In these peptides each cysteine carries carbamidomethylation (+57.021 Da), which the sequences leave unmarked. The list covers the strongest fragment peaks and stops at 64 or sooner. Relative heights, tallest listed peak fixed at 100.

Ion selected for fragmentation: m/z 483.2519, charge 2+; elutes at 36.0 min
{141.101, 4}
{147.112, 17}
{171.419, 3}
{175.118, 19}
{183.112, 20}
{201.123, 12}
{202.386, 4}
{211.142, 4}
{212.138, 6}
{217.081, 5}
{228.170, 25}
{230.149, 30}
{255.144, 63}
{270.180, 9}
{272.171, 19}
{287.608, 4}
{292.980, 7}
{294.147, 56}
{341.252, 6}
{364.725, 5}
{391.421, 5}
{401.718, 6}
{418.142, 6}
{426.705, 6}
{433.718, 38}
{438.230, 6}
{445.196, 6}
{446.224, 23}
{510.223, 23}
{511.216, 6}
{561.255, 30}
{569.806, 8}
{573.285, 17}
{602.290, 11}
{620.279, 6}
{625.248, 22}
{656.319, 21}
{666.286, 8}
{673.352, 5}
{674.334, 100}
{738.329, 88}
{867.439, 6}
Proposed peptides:
1. VKLDTDM[Oxidation]K - confident
PTMs: oxidation on M7
Theoretical neutral mass: 964.4899 Da
Precursor error: -0.7 ppm
Explained intensity: 57%
Cleavages seen: 6 of 7
Neutral mass: 964.489 Da
Order not shown by the fragments: T5-D6
Marked peaks: y1 = 147.112; b2-NH3 = 211.142; b2 = 228.170; y2-CH4SO = 230.149; y2 = 294.147; b3 = 341.252; y7-CH4SO²⁺ = 401.718; y7²⁺ = 433.718; y4-CH4SO = 446.224; y4 = 510.223; y5 = 625.248; y6-CH4SO = 674.334; y6 = 738.329

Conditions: The sample: organism: Bdellovibrio bacteriovorus; material: cells; extract: whole cell extract; method: Q Exactive, HCD, 120 min gradient. The digest was prepared with trypsin. Precursors were fragmented using HCD.